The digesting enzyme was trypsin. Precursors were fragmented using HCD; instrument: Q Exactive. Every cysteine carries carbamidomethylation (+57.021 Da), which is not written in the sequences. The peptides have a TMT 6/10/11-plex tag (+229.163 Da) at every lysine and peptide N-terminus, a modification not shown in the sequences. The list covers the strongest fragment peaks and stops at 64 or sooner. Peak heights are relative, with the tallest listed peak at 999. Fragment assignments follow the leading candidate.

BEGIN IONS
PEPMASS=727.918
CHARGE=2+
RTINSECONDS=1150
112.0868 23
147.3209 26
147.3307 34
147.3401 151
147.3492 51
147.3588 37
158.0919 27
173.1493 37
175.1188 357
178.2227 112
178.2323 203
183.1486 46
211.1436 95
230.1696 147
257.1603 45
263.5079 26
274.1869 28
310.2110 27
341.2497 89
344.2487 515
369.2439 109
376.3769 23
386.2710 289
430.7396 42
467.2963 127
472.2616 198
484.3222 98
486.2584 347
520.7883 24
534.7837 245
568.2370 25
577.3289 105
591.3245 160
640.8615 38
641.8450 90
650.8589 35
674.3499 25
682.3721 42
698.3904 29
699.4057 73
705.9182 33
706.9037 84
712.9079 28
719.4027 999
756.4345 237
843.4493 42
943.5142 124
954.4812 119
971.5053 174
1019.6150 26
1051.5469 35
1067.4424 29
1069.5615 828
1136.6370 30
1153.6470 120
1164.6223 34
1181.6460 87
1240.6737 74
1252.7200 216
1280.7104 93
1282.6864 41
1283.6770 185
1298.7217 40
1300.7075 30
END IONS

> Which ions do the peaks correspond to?
y1 +R = 175.1188, y2 +V = 274.1869, y4 +PL = 484.3222, y10 = 1069.5615, b1 +R = 386.2710, b6 = 843.4493, b7 +Q = 971.5053, b7++ = 486.2584, b8++ +P = 534.7837, b9 +L = 1181.6460, b9++ = 591.3245, b10 +V = 1280.7104, b10++ = 640.8615, y1-NH3 = 158.0919, y2-NH3 = 257.1603, y4-NH3 = 467.2963, b4-NH3 = 682.3721, b7-NH3 = 954.4812, b9-NH3 = 1164.6223, a7 = 943.5142, a9 = 1153.6470, a10 = 1252.7200, p-NH3++ = 719.4027, int(PL-CO) = 183.1486, int(PL) = 211.1436, int(PLV) = 310.2110, R-NH3 immonium = 112.0868, tag ion = 230.1696

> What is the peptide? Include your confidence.
1) RPSEGSQPLVR (prob. 99%)